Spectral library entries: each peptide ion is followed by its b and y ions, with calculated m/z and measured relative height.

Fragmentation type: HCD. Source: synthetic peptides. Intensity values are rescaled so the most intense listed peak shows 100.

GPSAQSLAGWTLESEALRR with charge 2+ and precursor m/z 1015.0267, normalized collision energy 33
[
(155.081, 9) "b2"
(175.119, 100) "y1"
(242.114, 19) "b3"
(313.151, 24) "b4"
(441.209, 20) "b5"
(515.341, 35) "y4"
(528.241, 6) "b6"
(641.325, 7) "b7"
(659.349, 7) "y11^2"
(694.868, 7) "y12^2"
(731.416, 35) "y6"
(751.410, 7) "y13^2"
(794.926, 7) "y14^2"
(858.955, 8) "y15^2"
(894.474, 7) "y16^2"
(937.990, 10) "y17^2"
(1074.590, 11) "y9"
(1317.691, 11) "y11"
(1388.728, 8) "y12"
]

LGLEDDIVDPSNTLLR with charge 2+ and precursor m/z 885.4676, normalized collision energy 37
[
(171.113, 7) "b2"
(175.119, 7) "y1"
(284.197, 4) "b3"
(288.203, 2) "y2"
(401.287, 1) "y3"
(413.239, 2) "b4"
(502.335, 2) "y4"
(528.266, 2) "b5"
(616.378, 1) "y5"
(643.293, 4) "b6"
(703.410, 2) "y6"
(800.462, 100) "y7"
(855.446, 1) "b8"
(915.489, 11) "y8"
(1014.558, 12) "y9"
(1127.642, 4) "y10"
(1242.669, 3) "y11"
(1357.696, 4) "y12"
(1486.738, 1) "y13"
]

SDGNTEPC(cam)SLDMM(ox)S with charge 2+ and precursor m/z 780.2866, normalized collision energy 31
[
(203.066, 45) "b2"
(253.085, 87) "y2"
(374.131, 23) "b4"
(384.126, 24) "y3"
(475.178, 25) "b5"
(499.153, 21) "y4"
(604.221, 25) "b6"
(956.352, 100) "y8"
(1176.447, 19) "b11"
]

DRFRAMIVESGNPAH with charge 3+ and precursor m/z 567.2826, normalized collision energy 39
[
(156.077, 100) "y1"
(227.114, 6) "y2"
(324.167, 6) "y3"
(389.195, 2) "b6^2"
(445.737, 3) "b7^2"
(495.271, 4) "b8^2"
(559.792, 6) "b9^2"
(603.308, 4) "b10^2"
(631.819, 23) "b11^2"
(688.841, 44) "b12^2"
(737.367, 10) "b13^2"
(772.886, 2) "b14^2"
]

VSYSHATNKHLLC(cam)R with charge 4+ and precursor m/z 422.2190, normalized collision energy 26
[
(175.119, 6) "y1"
(187.108, 3) "b2"
(335.150, 1) "y2"
(349.692, 9) "y5^2"
(375.853, 2) "b10^3"
(417.224, 9) "y10^3"
(446.235, 11) "y11^3"
(448.234, 5) "y3"
(494.746, 1) "b9^2"
(500.589, 26) "y12^3"
(521.285, 2) "y8^2"
(529.600, 100) "y13^3"
(556.803, 6) "y9^2"
(561.318, 7) "y4"
(625.333, 6) "y10^2"
(668.849, 12) "y11^2"
(698.377, 2) "y5"
]

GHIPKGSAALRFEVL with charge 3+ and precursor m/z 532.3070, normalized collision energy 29
[
(132.102, 54) "y1"
(195.088, 100) "b2"
(231.170, 13) "y2"
(267.163, 3) "b5^2"
(295.674, 2) "b6^2"
(308.172, 81) "b3"
(339.190, 6) "b7^2"
(360.213, 1) "y3"
(374.709, 6) "b8^2"
(405.224, 2) "b4"
(410.227, 4) "b9^2"
(466.769, 1) "b10^2"
(507.281, 1) "y4"
(531.801, 8) "y10^2"
(533.319, 1) "b5"
(544.820, 4) "b11^2"
(590.341, 4) "b6"
(595.848, 9) "y11^2"
(618.354, 3) "b12^2"
(644.375, 45) "y12^2"
(663.382, 8) "y5"
(677.373, 2) "b7"
(682.875, 89) "b13^2"
(700.917, 32) "y13^2"
(732.410, 65) "b14^2"
(748.410, 3) "b8"
(776.466, 16) "y6"
(819.447, 1) "b9"
(847.504, 16) "y7"
(918.541, 8) "y8"
(1005.573, 3) "y9"
(1062.594, 12) "y10"
(1190.689, 3) "y11"
]

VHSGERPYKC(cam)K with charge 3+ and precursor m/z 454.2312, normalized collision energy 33
[
(147.113, 15) "y1"
(237.135, 46) "b2"
(307.143, 22) "y2"
(519.263, 13) "y8^2"
(562.779, 100) "y9^2"
(631.309, 19) "y10^2"
]

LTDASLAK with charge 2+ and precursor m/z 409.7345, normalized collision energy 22
[
(147.113, 2) "y1"
(215.139, 31) "b2"
(218.150, 3) "y2"
(302.669, 1) "y6^2"
(330.166, 2) "b3"
(331.234, 1) "y3"
(353.193, 3) "y7^2"
(418.266, 4) "y4"
(488.235, 1) "b5"
(489.303, 11) "y5"
(601.319, 1) "b6"
(604.330, 100) "y6"
(672.356, 1) "b7"
(705.378, 70) "y7"
]

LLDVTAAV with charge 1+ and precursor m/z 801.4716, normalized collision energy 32
[
(118.086, 1) "y1"
(189.123, 11) "y2"
(227.175, 24) "b2"
(260.160, 2) "y3"
(342.202, 100) "b3"
(361.208, 3) "y4"
(441.271, 6) "b4"
(460.277, 1) "y5"
(542.318, 7) "b5"
(613.356, 6) "b6"
(684.393, 3) "b7"
]

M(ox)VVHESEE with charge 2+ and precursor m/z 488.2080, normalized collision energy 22
[
(148.060, 87) "y1"
(247.111, 15) "b2"
(277.103, 10) "y2"
(346.180, 6) "b3"
(350.160, 6) "b6^2"
(364.135, 6) "y3"
(414.681, 48) "b7^2"
(483.238, 7) "b4"
(612.281, 14) "b5"
(630.237, 13) "y5"
(699.313, 30) "b6"
(729.305, 19) "y6"
(828.356, 100) "b7"
]

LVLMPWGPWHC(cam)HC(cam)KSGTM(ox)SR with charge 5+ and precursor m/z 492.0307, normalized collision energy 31
[
(175.119, 22) "y1"
(213.160, 100) "b2"
(262.151, 3) "y2"
(326.244, 55) "b3"
(391.695, 10) "y7^2"
(409.186, 2) "y3"
(457.284, 4) "b4"
(459.525, 8) "y11^3"
(471.710, 12) "y8^2"
(521.552, 12) "y12^3"
(540.240, 22) "y9^2"
(553.903, 43) "y13^3"
(554.337, 8) "b5"
(567.255, 24) "y5"
(572.910, 91) "y14^3"
(620.255, 30) "y10^2"
(634.936, 31) "y15^3"
(654.288, 42) "y6"
(667.287, 42) "y16^3"
(688.784, 43) "y11^2"
(781.824, 20) "y12^2"
(830.350, 14) "y13^2"
(858.861, 52) "y14^2"
(942.413, 10) "y8"
(951.901, 8) "y15^2"
(1079.472, 4) "y9"
(1239.503, 3) "y10"
]

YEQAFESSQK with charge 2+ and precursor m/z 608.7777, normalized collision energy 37
[
(147.113, 27) "y1"
(275.171, 26) "y2"
(293.113, 68) "b2"
(362.203, 48) "y3"
(421.172, 23) "b3"
(449.235, 100) "y4"
(492.209, 6) "b4"
(578.278, 62) "y5"
(725.346, 73) "y6"
(796.384, 76) "y7"
(924.442, 31) "y8"
(1053.485, 17) "y9"
]